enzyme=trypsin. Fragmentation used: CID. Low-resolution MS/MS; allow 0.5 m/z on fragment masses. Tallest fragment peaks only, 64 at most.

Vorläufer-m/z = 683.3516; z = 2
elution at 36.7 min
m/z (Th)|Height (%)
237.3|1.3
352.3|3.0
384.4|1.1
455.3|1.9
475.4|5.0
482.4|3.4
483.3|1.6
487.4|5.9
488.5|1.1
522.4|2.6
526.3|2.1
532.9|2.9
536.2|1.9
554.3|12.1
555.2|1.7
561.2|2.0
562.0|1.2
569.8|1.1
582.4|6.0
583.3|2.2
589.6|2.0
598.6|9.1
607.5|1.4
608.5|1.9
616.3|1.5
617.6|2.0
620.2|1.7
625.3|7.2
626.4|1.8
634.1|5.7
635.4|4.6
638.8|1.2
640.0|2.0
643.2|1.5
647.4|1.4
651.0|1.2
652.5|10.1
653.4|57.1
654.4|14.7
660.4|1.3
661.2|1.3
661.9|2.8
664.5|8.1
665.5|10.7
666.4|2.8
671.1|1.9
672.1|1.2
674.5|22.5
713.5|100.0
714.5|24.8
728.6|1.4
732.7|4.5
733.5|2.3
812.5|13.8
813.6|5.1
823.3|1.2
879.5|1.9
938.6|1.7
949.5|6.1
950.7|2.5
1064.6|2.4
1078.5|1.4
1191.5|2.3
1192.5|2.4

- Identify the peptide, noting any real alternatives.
  1) VAMDHVPEQALR (confidence 99%)

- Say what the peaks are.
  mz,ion
475.4,y8++
487.4,y4
488.5,y4 isotope
526.3,a5
532.9,y9++
554.3,b5
555.2,b5 isotope
598.6,y10++
635.4,b6-H2O
653.4,b6
654.4,b6 isotope
674.5,p-H2O++
713.5,y6
714.5,y6 isotope
812.5,y7
813.6,y7 isotope
879.5,b8
949.5,y8
950.7,y8 isotope
1064.6,y9
1191.5,b11